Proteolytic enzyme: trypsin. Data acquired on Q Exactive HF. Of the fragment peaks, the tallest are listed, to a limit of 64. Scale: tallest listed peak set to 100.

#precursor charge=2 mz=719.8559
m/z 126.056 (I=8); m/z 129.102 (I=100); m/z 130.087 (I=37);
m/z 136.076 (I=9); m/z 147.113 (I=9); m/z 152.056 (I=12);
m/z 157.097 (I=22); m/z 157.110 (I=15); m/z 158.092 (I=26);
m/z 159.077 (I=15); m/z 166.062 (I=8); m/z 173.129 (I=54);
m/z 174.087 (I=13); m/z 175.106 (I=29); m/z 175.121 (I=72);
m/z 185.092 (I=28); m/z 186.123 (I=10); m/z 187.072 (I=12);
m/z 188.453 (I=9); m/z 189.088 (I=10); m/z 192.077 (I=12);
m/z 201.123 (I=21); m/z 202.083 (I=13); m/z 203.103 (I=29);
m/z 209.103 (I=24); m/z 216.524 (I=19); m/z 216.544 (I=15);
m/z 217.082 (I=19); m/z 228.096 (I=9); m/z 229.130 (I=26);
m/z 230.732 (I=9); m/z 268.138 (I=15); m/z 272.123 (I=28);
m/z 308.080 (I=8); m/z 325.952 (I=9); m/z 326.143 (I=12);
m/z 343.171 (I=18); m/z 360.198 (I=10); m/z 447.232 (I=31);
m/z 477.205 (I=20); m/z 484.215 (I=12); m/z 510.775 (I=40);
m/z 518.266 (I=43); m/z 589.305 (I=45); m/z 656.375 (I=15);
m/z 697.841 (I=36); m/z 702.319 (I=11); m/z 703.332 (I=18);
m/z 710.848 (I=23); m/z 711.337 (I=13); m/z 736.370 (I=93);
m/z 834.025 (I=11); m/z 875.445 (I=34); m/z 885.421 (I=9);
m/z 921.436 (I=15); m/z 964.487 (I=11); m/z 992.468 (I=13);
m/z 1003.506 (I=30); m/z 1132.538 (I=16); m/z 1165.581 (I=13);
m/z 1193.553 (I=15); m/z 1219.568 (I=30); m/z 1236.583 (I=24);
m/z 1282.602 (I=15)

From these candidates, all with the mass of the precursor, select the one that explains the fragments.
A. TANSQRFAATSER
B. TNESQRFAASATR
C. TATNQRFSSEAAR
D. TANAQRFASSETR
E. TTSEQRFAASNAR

Option: E; peptide: TTSEQRFAASNAR. Per candidate, the matched b and y ions number 1 for A, 1 for B, 3 for C, 1 for D and 12 for E.

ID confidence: confident
Assignments: 157.110 -> y(1)-18, 158.092 -> y(1)-17, 159.077 -> int AS, 174.087 -> int SN-28, 175.106 -> a(2), 175.121 -> y(1), 185.092 -> b(2)-18, 189.088 -> int TS, 202.083 -> int SN, 203.103 -> b(2), 217.082 -> int SE, 229.130 -> y(2)-17, 272.123 -> b(3)-18, 343.171 -> y(3)-17, 360.198 -> y(3), 447.232 -> y(4), 510.775 -> y(9)^2+, 518.266 -> y(5), 589.305 -> y(6), 703.332 -> b(6), 710.848 -> precursor-18^2+, 711.337 -> precursor-17^2+, 736.370 -> y(7), 875.445 -> y(8)-17, 921.436 -> b(8), 964.487 -> a(9), 992.468 -> b(9), 1003.506 -> y(9)-17, 1132.538 -> y(10)-17, 1193.553 -> b(11), 1219.568 -> y(11)-17